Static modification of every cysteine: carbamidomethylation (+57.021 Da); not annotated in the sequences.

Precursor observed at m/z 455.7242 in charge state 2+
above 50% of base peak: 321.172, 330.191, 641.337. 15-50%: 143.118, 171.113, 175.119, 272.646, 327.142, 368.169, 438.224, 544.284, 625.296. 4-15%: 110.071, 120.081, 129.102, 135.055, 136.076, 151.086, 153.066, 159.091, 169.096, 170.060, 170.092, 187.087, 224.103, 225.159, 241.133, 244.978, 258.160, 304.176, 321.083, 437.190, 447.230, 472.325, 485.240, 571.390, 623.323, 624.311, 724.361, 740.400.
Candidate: WVGETYR
Estimated probability: 90%
Molecular formula: C42H59N11O12
Monoisotopic mass: 909.4345 Da
Share of listed intensity explained: 13%
Backbone bonds with an ion: 3 of 6
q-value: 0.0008
Order not fixed by the main ion series: G3-Y6
Explained peaks: 625.296 -> y5 | 175.119 -> y1 | 724.361 -> y6 | 159.091 -> immonium W | 258.160 -> a2 | 136.076 -> immonium Y

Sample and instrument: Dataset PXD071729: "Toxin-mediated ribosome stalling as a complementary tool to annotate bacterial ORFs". The material is from Mycobacterium tuberculosis H37Rv. The protease here was trypsin. The instrument was Orbitrap Eclipse.